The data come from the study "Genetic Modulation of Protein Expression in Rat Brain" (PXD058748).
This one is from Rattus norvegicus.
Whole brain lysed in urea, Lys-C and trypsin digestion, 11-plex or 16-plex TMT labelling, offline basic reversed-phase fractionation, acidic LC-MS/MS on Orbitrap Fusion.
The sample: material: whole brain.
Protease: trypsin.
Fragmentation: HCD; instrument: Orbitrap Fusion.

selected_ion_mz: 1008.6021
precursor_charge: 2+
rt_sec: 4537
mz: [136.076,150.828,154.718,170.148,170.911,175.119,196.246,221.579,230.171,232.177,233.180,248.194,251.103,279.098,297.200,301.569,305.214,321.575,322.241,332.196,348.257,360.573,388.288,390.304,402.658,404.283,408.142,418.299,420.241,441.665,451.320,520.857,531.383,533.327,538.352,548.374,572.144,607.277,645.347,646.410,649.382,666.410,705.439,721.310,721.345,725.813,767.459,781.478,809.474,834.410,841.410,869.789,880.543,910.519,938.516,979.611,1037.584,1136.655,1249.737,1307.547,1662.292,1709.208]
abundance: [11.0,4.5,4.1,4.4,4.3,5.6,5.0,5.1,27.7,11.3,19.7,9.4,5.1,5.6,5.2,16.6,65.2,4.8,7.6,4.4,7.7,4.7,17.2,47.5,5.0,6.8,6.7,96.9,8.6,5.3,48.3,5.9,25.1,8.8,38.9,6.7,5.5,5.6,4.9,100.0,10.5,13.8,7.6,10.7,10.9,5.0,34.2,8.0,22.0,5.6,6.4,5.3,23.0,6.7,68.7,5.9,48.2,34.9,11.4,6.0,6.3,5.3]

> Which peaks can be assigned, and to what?
- y1, 451.320
- y2, 538.352
- y3, 666.410
- y4, 767.459
- y5, 880.543
- y6, 979.611
- b1, 418.299
- b2, 531.383
- b3, 646.410
- b4, 809.474
- b5, 938.516
- b6, 1037.584
- b7, 1136.655
- b8, 1249.737
- y3-NH3, 649.382
- a1, 390.304
- a4, 781.478
- a5, 910.519
- DY-CO internal, 251.103
- DY internal, 279.098
- DYE internal, 408.142
- imm(Y), 136.076
- tag ion, 305.214

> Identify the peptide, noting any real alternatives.
1. [+304.2071]-ILDYEVVLTQSK[+304.2071] (firm)

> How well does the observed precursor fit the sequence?
Error in ppm: +4.8 (calculated m/z 1008.5973).

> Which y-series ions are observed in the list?
y1, y2, y3, y4, y5 and y6.

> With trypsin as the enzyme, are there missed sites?
It has none.